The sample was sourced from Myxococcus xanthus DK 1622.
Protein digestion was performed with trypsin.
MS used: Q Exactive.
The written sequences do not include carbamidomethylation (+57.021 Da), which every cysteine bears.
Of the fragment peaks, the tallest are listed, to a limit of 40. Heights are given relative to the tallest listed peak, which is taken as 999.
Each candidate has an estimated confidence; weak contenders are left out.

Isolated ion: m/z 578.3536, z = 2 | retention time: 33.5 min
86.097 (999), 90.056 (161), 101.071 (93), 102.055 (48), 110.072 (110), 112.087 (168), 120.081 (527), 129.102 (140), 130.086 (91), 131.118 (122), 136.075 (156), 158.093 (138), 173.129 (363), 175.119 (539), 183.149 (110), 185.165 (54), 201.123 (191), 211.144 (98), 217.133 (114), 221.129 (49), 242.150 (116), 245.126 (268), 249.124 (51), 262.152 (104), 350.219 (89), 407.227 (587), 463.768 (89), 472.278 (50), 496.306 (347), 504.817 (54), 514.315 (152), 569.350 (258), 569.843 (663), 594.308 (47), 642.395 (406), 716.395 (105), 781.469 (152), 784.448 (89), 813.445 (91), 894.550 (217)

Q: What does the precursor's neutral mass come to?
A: Applying (m/z − 1.00728) × 2 yields 1154.693 Da.

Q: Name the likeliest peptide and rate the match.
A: FPLRPVALSR
Assignment confidence: firm

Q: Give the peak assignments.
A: 175.12 = y1 | 262.15 = y2 | 642.40 = y6 | 504.82 = y9(2+) | 245.13 = b2 | 514.32 = b4 | 781.47 = b7 | 894.55 = b8 | 158.09 = y1-NH3 | 496.31 = b4-H2O | 217.13 = a2 | 569.35 = p-H2O(2+) | 569.84 = p-NH3(2+) | 173.13 = int LS-CO | 183.15 = int PL-CO | 201.12 = int LS | 211.14 = int PL | 86.10 = immonium L/I | 112.09 = immonium R-NH3 | 120.08 = immonium F

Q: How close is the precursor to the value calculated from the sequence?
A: Against the calculated m/z of 578.3535, the error is +0.2 ppm.